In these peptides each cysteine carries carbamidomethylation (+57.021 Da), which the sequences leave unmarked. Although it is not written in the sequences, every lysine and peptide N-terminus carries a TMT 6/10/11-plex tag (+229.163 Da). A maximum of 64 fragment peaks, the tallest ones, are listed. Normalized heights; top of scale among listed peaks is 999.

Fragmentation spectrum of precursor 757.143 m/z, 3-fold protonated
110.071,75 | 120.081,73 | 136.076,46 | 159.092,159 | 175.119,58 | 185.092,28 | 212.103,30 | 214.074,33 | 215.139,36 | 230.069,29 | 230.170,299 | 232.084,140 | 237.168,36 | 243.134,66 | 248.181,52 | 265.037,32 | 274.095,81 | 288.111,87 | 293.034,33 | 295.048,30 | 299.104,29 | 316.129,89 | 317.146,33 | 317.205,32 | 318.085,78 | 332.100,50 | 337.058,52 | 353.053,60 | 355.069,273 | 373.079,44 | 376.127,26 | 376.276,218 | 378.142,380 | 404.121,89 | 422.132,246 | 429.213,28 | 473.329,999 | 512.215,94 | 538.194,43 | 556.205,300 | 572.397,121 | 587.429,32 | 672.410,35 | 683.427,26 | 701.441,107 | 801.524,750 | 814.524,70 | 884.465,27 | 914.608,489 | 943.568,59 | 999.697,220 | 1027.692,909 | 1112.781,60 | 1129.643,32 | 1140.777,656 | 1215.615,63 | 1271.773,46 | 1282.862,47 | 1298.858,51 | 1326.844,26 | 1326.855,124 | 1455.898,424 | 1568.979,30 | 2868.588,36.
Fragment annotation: 473.329 y2, 1027.692 b5, 801.524 b3, 1140.777 b6, 914.608 b4, 1455.898 b8, 230.170 tag ion, 999.697 a5, 376.276 y1, 159.092 immonium W, 1326.855 b7, 572.397 y3, 701.441 y4, 316.129 internal WE, 814.524 y5, 243.134 internal EI, 1112.781 a6, 943.568 y6, 1298.858 a7, 237.168 y2^2, 215.139 internal EI-CO, 587.429 b1, 1129.643 y7, 1568.979 b9, 429.213 internal IWE, 683.427 y4-H2O
Ranked matches:
  KVDLIIWEIEVPK, probability 0.99
Chemical formula: C100[13C]12H184N19[15N]3O26
Calculated monoisotopic mass: 2268.4066 Da
Backbone bonds with an ion: 11 of 12
From protein: A-kinase anchor protein 1, mitochondrial (AKAP1, Q92667)
Protein positions: 604-616
Organism: Homo sapiens
Measured neutral mass: 2268.407 Da

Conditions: Species: Homo sapiens. Experimental condition: material: esophageal biopsy; multiplexed: Barrett's esophagus, paired adjacent normal and non-Barrett's control biopsies. Digestion enzyme: trypsin. MS used: Q Exactive HF-X. Fragment peaks have been charge-reduced to 1+ wherever their charge could be determined.